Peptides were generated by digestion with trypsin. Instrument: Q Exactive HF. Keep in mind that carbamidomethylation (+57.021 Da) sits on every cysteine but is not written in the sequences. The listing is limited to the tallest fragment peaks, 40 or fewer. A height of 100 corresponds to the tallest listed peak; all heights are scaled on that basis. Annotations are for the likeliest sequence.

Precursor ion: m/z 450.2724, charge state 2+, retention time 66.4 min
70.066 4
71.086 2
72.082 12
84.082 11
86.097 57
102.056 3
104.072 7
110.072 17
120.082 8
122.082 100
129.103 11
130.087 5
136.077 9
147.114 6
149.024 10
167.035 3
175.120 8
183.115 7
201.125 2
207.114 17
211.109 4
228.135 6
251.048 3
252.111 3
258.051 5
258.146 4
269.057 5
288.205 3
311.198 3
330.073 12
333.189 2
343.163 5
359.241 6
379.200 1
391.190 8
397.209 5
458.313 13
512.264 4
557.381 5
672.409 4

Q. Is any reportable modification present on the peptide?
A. No, nothing to report.

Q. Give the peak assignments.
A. 175.120: y1 +R | 288.205: y2 +I | 359.241: y3 +A | 458.313: y4 +V | 557.381: y5 +V | 672.409: y6 +D | 228.135: b2 +LN | 343.163: b3 +D | 211.109: b2-NH3 | 72.082: Imm-V | 86.097: Imm-L/I

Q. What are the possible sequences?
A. LNDVVAIR
Confidence in the match: secure, 99%

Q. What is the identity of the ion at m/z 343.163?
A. The ion b3 accounts for m/z 343.163: the first 3 residues (LND), charge 1+.

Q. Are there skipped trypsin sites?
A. Zero missed sites.

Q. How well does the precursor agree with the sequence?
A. The m/z should be 450.2691 in theory, so the error is +7.4 ppm.

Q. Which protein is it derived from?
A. Fatty acid-binding protein (8043635, B7QMW0, Ixodes scapularis), residues 119 to 126 (not unique: other genes encoding it, 1).